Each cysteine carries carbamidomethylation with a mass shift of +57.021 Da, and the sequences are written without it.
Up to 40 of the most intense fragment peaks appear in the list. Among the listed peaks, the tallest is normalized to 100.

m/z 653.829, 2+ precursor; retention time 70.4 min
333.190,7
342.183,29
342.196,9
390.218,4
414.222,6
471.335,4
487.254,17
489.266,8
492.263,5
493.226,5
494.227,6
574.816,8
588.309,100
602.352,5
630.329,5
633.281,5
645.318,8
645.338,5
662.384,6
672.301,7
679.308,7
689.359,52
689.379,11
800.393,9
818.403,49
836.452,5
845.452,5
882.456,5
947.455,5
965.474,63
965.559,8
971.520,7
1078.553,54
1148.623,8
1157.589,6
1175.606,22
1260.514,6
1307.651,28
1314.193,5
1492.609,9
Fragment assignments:
y2 333.19
y5 588.31
y6 689.36
y7 818.40
y8 965.47
y9 1078.55
y10 1175.61
b3 342.18
y7-18 800.39
y8-18 947.46
y10-18 1157.59
precursor-17(2+) 645.32
internal PLFE 487.25
Call: MPLFETPTGWK
Confidence: 99%
Alternative assignments: none
PTMs: none; Chemical formula: C62H91N13O16S; Observed mass: 1305.643 Da

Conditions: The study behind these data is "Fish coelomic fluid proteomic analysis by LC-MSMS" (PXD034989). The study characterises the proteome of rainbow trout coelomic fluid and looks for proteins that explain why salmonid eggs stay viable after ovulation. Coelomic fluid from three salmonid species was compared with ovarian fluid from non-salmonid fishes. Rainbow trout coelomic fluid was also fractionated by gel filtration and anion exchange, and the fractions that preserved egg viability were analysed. Whole fluids stacked on NuPAGE gel and in-gel trypsin digested; HPLC fractions digested in solution. nanoLC on Aurora C18 column with 120 min (fluids) or 40 min (fractions) gradient, timsTOF Pro PASEF DDA. The digesting enzyme was trypsin. Analysis was carried out on timsTOF Pro.